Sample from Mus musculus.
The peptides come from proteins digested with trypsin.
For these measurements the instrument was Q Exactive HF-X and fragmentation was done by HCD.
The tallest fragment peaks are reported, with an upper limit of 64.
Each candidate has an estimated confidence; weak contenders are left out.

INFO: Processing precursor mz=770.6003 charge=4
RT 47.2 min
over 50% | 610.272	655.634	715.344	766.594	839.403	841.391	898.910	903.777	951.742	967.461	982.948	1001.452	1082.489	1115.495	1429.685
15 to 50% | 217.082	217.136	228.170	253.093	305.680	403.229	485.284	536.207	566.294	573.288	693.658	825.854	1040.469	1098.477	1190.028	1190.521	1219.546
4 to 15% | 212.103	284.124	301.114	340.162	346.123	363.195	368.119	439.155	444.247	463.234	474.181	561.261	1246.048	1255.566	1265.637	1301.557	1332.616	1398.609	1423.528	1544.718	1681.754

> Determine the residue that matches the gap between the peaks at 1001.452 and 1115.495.
The step is 114.043; asparagine (N) has residue mass 114.043 and matches it.

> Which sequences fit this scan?
KVSEEQGQDNPADHDPIHDQSWYLDR - near certain, 99%

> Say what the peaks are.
[(212.103, "int NP"), (217.082, "int SE"), (228.170, "b2"), (253.093, "int DH"), (284.124, "int PAD"), (301.114, "int GQD"), (346.123, "int SEE"), (368.119, "int DHD"), (403.229, "y3"), (439.155, "int ADHD"), (444.247, "b4"), (463.234, "int WYL"), (474.181, "int SEEQ"), (536.207, "int PADHD"), (561.261, "y13+++"), (566.294, "y4"), (573.288, "b5"), (610.272, "y9++"), (655.634, "y16+++"), (715.344, "y11++"), (825.854, "b15++"), (839.403, "y6"), (841.391, "y13++"), (898.910, "y14++"), (967.461, "y7"), (982.948, "y16++"), (1001.452, "b9"), (1082.489, "y8"), (1098.477, "b10-NH3"), (1115.495, "b10"), (1190.028, "y20++"), (1190.521, "y20++ isotope"), (1219.546, "y9"), (1398.609, "b13"), (1429.685, "y11"), (1544.718, "y12"), (1681.754, "y13")]